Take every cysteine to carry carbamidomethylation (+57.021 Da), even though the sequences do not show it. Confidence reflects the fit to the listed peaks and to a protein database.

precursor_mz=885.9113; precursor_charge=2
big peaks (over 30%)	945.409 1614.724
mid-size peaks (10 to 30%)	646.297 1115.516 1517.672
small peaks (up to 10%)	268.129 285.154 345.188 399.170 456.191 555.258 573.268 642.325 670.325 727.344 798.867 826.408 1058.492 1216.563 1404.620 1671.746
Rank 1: VGPP(ox)GMTGLP(ox)GEP(ox)GMP(ox)GR
Assignment confidence: 45%
Not ruled out: VGPP(ox)GMTGLP(ox)GEPGM(ox)P(ox)GR (confidence 25%); another sequence or form (confidence 30%)
Assignments (top candidate): [(1614.72, "y16"), (945.41, "y9"), (1517.67, "y15"), (646.30, "y6"), (1115.52, "y11"), (345.19, "y3"), (1216.56, "y12"), (1671.75, "y17"), (826.41, "b9"), (555.26, "b6"), (1404.62, "y14"), (399.17, "int(PP(ox)GM)"), (1058.49, "y10"), (573.27, "int(P(ox)GMTGL)"), (798.87, "y16-H2O++"), (268.13, "int(GPP(ox))")]

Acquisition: The sample was obtained from Caenorhabditis elegans. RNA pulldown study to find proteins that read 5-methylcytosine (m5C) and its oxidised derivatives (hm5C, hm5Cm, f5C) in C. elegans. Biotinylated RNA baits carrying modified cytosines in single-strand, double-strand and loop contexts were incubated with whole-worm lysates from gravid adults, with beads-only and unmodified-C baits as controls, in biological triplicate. Recorded for this sample: material: whole worm lysate, RNA bait pulldown; time: gravid adult; medium: NGM plates with E. coli HB101. enzyme=trypsin. Acquired on Q Exactive. Where isotope peaks gave a fragment's charge, it was converted to its singly charged m/z.